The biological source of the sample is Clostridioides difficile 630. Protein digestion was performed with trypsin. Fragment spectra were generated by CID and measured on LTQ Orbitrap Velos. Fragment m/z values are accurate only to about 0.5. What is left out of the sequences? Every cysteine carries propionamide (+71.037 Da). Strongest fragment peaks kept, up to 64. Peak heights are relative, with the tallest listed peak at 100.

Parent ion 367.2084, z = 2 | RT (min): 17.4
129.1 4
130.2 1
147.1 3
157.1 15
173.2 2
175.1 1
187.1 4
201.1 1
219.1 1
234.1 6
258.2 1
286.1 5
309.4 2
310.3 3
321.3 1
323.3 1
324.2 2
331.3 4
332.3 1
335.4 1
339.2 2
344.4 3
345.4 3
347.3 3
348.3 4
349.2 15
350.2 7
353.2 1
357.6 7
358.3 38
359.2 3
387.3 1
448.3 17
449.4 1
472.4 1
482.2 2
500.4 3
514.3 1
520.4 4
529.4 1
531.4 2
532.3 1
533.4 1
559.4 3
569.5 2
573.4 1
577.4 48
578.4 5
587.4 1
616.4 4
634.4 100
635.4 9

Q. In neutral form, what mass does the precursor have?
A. From (m/z − 1.00728) × 2 we get 732.402 Da.

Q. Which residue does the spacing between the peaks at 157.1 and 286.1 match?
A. With a residue mass of 129.0, glutamate (E) matches the gap of 129.0.

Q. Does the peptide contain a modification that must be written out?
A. No, none to report.

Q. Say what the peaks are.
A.
147.1,y1
157.1,b2
234.1,y2
286.1,b3
347.3,y3
358.3,prec-H2O^2+
448.3,y4
449.4,y4 isotope
500.4,b5
577.4,y5
578.4,y5 isotope
616.4,y6-H2O
634.4,y6
635.4,y6 isotope

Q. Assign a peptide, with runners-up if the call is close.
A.
#1 VGETLSK 0.99

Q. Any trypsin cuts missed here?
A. None were missed.